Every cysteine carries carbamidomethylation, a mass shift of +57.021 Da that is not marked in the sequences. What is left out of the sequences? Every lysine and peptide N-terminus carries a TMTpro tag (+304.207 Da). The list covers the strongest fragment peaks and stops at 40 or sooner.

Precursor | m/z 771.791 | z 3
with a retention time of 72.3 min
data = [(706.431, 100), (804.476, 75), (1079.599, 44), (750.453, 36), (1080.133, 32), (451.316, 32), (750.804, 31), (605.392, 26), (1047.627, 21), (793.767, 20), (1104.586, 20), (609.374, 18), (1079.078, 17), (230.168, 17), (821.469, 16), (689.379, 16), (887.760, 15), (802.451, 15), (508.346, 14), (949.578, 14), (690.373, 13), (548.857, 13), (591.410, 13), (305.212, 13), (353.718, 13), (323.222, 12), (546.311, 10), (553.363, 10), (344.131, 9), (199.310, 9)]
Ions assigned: y1 451.316, y2 508.346, y3 609.374, y4 706.431, y4++ 353.718, y5 821.469, y7 1104.586, b4++ 548.857, b5++ 605.392, b8++ 804.476, cleaved tag 305.212
Candidate peptides:
  VKIM(ox)LPWDPTGK - 99%
Modifications: oxidation on M4
Elemental formula: C89[13C]21H180N18[15N]6O26S
Monoisotopic mass: 2312.3748 Da
Share of listed intensity explained: 49%
Bond coverage: 7 of 11
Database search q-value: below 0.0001
Neutral mass: 2312.351 Da
Residues the ladder does not order: V1-M4, P6-W7

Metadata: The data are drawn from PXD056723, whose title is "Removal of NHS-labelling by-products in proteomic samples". Species listed for the study: Homo sapiens and Bos taurus. Tryptic digests labelled with TMTpro, quenched/treated with Tris, hydroxylamine or methylamine (or methanol, ammonium hydroxide for protein mix, 3 h); channels pooled and phosphopeptides enriched with magnetic Zr IMAC beads; LC-MS/MS on Orbitrap Ascend. Recorded for this sample: strain: Expi293; material: cell line tryptic peptides; treatment: Tris quench. Enzyme used for proteolysis: trypsin. Fragmentation by HCD; spectra measured on Orbitrap Ascend.